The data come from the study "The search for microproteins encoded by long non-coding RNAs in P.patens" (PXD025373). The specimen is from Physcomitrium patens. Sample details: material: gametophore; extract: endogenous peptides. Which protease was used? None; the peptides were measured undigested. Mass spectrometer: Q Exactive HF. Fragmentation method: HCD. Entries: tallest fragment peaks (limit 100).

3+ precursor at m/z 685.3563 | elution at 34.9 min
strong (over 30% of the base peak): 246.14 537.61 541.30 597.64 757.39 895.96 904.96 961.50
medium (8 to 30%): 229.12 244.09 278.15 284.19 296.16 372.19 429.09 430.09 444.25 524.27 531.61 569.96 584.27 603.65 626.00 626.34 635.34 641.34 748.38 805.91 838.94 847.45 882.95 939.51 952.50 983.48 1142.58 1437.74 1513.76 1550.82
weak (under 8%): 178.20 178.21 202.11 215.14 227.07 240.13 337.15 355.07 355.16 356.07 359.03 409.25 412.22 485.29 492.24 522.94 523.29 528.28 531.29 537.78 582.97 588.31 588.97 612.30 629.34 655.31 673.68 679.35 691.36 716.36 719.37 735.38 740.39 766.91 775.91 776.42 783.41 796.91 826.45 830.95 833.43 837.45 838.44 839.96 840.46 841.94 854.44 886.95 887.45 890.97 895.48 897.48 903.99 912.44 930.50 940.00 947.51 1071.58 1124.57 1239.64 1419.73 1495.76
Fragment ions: 215.14 [TL internal], 227.07 [b2-NH3], 229.12 [y2-NH3], 244.09 [b2], 246.14 [y2], 278.15 [TPP-H2O internal], 296.16 [TPP internal], 355.16 [b3-NH3], 372.19 [b3], 409.25 [PPTL internal], 412.22 [KPDA internal], 444.25 [y4], 492.24 [b9++], 523.29 [y5-H2O], 524.27 [y5-NH3], 531.29 [PKGFT internal], 541.30 [y5], 584.27 [b5], 612.30 [PDAKEA internal], 655.31 [b6], 679.35 [precursor-H2O+++], 748.38 [b14-H2O++], 757.39 [b14++], 796.91 [b15-H2O++], 805.91 [b15++], 833.43 [y16-NH3++], 841.94 [y16++], 854.44 [b16++], 895.96 [b17-H2O++], 897.48 [y17-NH3++], 904.96 [b17++], 912.44 [b8], 952.50 [b18-H2O++], 961.50 [b18++], 983.48 [b9], 1071.58 [y10], 1495.76 [b14-H2O], 1513.76 [b14]
Top candidate: DQKPDAKEAPKGFTPPTLN [0.99]
Mods: none
Formula: C91H144N24O30
Share of listed intensity explained: 56%
Bonds covered: 11 of 18
Protein match: Photosystem I reaction center subunit II, chloroplastic (LOC112280092, A0A2K1KTI1)
Position in protein: 64-82
Organism: Physcomitrium patens
Measured neutral mass: 2053.047 Da
Residues whose order the peaks leave open: D1-Q2, P4-D5, K7-E8, P10-T14